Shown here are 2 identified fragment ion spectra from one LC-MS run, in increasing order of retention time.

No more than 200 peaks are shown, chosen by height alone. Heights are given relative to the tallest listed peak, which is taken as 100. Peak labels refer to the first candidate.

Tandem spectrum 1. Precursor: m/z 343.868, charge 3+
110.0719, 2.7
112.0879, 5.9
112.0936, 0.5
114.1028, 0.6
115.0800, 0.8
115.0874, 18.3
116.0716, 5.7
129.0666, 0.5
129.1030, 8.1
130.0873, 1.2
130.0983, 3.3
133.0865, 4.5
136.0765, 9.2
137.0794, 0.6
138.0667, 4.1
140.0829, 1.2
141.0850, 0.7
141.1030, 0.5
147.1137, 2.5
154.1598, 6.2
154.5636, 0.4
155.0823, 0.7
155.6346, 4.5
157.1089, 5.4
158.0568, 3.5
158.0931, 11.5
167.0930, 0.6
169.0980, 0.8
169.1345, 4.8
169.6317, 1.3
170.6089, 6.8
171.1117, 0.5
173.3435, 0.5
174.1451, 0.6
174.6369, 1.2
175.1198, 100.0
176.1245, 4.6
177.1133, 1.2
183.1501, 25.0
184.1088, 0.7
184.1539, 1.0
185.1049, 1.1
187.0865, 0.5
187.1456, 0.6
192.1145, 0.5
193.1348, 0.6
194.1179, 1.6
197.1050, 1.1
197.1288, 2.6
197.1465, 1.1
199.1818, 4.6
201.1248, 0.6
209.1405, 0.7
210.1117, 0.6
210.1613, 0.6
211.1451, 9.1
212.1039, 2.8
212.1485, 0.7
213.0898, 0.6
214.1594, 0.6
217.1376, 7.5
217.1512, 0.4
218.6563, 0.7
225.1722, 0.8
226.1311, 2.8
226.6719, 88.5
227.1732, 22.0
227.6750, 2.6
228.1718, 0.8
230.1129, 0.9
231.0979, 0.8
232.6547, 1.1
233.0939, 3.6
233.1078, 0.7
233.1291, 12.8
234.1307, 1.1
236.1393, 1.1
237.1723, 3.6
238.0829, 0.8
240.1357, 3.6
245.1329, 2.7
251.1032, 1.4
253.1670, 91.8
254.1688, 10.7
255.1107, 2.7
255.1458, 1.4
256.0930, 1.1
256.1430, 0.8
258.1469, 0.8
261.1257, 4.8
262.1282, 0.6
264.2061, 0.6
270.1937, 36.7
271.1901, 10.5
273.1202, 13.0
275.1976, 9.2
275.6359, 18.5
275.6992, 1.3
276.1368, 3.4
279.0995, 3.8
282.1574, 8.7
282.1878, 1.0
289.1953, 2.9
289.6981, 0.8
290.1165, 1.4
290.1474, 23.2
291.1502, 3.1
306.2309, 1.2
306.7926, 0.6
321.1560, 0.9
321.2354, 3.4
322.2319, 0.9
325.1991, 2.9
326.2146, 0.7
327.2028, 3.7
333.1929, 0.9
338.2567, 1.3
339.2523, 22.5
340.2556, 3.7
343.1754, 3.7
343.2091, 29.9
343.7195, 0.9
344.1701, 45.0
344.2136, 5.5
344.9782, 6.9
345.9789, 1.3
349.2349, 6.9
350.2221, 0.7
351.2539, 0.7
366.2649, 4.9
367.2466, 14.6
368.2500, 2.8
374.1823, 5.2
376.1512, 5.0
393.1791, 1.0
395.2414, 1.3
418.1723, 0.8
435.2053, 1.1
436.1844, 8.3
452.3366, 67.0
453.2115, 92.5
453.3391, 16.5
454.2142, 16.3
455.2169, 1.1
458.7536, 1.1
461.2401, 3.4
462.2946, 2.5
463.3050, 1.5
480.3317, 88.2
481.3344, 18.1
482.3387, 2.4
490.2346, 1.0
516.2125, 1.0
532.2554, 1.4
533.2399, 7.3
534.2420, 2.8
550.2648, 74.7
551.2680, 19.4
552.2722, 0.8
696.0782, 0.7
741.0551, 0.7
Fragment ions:
175.1198: y1 +R
290.1474: y2 +D
453.2115: y3 +Y
550.2648: y4 +P
275.6359: y4++
458.7536: y7++ +RPL
270.1937: b2 +LR
367.2466: b3 +P
480.3317: b4 +L
289.1953: b5++ +P
157.1089: y1-H2O
158.0931: y1-NH3
273.1202: y2-NH3
435.2053: y3-H2O
436.1844: y3-NH3
532.2554: y4-H2O
533.2399: y4-NH3
253.1670: b2-NH3
349.2349: b3-H2O
350.2221: b3-NH3
463.3050: b4-NH3
339.2523: a3
452.3366: a4
183.1501: int. PL-CO
211.1451: int. PL
233.1291: int. PY-CO
251.1032: int. YD-CO
261.1257: int. PY
279.0995: int. YD
376.1512: int. PYD
112.0879: imm(R-NH3)
136.0765: imm(Y)
137.0794: imm(Y) isotope
176.1245: y1 isotope
184.1539: int. PL-CO isotope
212.1485: int. PL isotope
234.1307: int. PY-CO isotope
254.1688: b2-NH3 isotope
262.1282: int. PY isotope
276.1368: y4++ isotope
289.6981: b5++ isotope
291.1502: y2 isotope
340.2556: a3 isotope
368.2500: b3 isotope
453.3391: a4 isotope
454.2142: y3 isotope
455.2169: y3 2nd isotope
481.3344: b4 isotope
482.3387: b4 2nd isotope
534.2420: y4-NH3 isotope
551.2680: y4 isotope
552.2722: y4 2nd isotope
First choice: LRPLPYDR [99%]
Mods: none | Bonds covered: 7 of 7 | Organism: Homo sapiens

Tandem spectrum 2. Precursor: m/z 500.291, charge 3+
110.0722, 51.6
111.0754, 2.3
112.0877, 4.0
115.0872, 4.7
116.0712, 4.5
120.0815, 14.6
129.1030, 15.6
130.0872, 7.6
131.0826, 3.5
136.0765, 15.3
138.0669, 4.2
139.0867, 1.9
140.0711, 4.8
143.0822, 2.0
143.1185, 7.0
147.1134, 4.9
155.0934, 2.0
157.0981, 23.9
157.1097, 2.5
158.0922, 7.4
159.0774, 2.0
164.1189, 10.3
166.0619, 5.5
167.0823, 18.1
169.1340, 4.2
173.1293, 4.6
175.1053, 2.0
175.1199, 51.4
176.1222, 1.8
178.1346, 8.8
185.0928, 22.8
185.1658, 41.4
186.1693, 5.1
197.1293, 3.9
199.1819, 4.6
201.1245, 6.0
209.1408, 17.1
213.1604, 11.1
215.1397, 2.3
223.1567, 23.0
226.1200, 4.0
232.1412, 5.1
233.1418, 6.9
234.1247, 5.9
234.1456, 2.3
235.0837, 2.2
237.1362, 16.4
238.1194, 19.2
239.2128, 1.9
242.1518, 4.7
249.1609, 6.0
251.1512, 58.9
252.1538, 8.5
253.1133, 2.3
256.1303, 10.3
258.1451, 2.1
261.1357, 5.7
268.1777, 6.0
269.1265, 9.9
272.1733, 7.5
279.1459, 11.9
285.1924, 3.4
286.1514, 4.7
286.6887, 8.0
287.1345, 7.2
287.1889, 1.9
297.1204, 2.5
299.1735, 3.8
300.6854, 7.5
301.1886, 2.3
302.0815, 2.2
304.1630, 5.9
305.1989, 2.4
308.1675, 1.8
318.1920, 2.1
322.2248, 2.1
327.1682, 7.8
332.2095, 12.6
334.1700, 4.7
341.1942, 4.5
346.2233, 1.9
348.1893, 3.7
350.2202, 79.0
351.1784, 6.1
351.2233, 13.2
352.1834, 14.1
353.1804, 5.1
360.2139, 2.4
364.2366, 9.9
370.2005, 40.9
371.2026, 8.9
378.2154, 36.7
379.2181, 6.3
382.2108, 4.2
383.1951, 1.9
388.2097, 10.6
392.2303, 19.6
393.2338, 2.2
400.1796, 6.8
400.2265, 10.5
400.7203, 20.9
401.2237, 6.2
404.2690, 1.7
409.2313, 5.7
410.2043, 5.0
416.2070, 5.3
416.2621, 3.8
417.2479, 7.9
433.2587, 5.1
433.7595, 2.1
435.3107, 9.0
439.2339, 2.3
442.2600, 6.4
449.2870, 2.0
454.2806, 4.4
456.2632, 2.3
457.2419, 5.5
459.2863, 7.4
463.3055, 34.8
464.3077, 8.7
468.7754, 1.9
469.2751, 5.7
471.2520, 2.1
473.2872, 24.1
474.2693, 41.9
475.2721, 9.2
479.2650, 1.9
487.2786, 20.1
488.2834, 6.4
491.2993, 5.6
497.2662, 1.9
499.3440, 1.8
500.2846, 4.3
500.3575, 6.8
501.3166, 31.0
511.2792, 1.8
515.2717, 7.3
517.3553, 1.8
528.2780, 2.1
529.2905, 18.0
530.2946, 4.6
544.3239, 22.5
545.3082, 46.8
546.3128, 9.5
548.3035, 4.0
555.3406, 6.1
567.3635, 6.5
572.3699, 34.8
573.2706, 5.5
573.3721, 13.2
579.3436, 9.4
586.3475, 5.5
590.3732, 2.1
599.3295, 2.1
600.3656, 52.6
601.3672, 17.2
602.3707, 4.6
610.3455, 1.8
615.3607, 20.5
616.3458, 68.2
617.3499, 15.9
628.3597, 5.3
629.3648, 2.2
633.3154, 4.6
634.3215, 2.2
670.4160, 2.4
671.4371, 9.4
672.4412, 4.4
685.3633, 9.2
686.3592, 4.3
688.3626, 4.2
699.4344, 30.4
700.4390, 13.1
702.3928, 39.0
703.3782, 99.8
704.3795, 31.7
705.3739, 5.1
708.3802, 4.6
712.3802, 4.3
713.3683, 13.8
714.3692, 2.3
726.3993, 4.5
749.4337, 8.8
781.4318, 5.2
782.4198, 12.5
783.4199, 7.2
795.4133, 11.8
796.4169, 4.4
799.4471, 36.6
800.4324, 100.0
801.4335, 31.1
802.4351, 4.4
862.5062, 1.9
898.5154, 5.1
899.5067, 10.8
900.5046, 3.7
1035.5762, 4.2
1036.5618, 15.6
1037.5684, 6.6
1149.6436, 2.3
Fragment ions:
175.1199: y1 +R
304.1630: y2 +Q(deam)
417.2479: y3 +L
474.2693: y4 +G
545.3082: y5 +A
616.3458: y6 +A
703.3782: y7 +S
800.4324: y8 +P
400.7203: y8++
899.5067: y9 +V
1036.5618: y10 +H
1149.6436: y11 +L
213.1604: b2 +VI
350.2202: b3 +H
463.3055: b4 +L
600.3656: b5 +H
300.6854: b5++
699.4344: b6 +V
442.2600: b8++ +PS
157.1097: y1-H2O
158.0922: y1-NH3
286.1514: y2-H2O
287.1345: y2-NH3
457.2419: y4-NH3
528.2780: y5-NH3
685.3633: y7-H2O
782.4198: y8-H2O
332.2095: b3-H2O
433.2587: b8-H2O++
468.7754: b9-H2O++
185.1658: a2
322.2248: a3
435.3107: a4
572.3699: a5
671.4371: a6
115.0872: int. AA-CO
131.0826: int. SA-CO
143.0822: int. AA
157.0981: int. PS-CO
159.0774: int. SA
167.0823: int. PS-H2O
169.1340: int. VP-CO
185.0928: int. PS
197.1293: int. VP
209.1408: int. HV-CO
223.1567: int. IH-CO
237.1362: int. HV
238.1194: int. PSA-H2O
242.1518: int. AGL
251.1512: int. IH
256.1303: int. PSA
327.1682: int. PSAA
364.2366: int. IHL
388.2097: int. HLH
487.2786: int. HLHV
110.0722: imm(H)
112.0877: imm(R-NH3)
111.0754: imm(H) isotope
176.1222: y1 isotope
186.1693: a2 isotope
252.1538: int. IH isotope
301.1886: b5++ isotope
351.2233: b3 isotope
401.2237: y8++ isotope
433.7595: b8-H2O++ isotope
464.3077: b4 isotope
475.2721: y4 isotope
488.2834: int. HLHV isotope
546.3128: y5 isotope
573.3721: a5 isotope
601.3672: b5 isotope
602.3707: b5 2nd isotope
617.3499: y6 isotope
672.4412: a6 isotope
700.4390: b6 isotope
704.3795: y7 isotope
783.4199: y8-H2O isotope
801.4335: y8 isotope
802.4351: y8 2nd isotope
900.5046: y9 isotope
1037.5684: y10 isotope
First choice: VIHLHVPSAAGLQ(deam)R [99%]
Mods: deamidation on Q13 | Bonds covered: 12 of 13 | Organism: Homo sapiens

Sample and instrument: The sample was sourced from Homo sapiens. Protease used: trypsin. Fragment ions were generated by HCD.